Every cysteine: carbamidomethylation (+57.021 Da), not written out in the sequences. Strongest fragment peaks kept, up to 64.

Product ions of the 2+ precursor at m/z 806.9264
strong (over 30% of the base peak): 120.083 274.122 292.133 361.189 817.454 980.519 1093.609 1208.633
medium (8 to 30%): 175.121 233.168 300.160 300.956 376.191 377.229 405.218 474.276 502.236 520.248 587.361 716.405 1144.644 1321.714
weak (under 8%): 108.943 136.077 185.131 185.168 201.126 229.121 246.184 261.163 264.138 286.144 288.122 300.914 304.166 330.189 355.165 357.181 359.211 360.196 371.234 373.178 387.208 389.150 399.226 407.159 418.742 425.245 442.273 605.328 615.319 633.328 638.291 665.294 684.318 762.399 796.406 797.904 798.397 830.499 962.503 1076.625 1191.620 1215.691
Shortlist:
- GSFIDLYTELLGER (99%)
Modified residues: none | Molecular formula: C73H113N17O24 | Monoisotopic mass: 1611.8144 Da | Intensity explained: 82% | Backbone bonds with an ion: 11 of 13 | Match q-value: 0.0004 | Taxon: Brochothrix thermosphacta
What each peak is: [(1208.633, "y10"), (120.083, "immonium F"), (980.519, "y8"), (274.122, "b3-H2O"), (817.454, "y7"), (292.133, "b3"), (1093.609, "y9"), (361.189, "y3"), (716.405, "y6"), (502.236, "b5-H2O"), (175.121, "y1"), (587.361, "y5"), (1321.714, "y11"), (520.248, "b5"), (474.276, "y4"), (376.191, "FID internal"), (300.160, "LGE internal"), (233.168, "FI-CO internal"), (405.218, "b4"), (229.121, "ID internal"), (633.328, "b6"), (962.503, "y8-H2O"), (261.163, "FI internal"), (615.319, "b6-H2O"), (136.077, "immonium Y"), (264.138, "a3"), (387.208, "b4-H2O"), (201.126, "ID-CO internal"), (304.166, "y2"), (796.406, "b7")]

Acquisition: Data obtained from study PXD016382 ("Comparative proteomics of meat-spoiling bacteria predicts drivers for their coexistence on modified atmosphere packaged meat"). Experimental condition: material: bacterial cells; medium: meat simulation medium; time: exponential growth phase. Cleaved with trypsin. The instrument in this experiment was Q Exactive HF-X; ions were fragmented by HCD.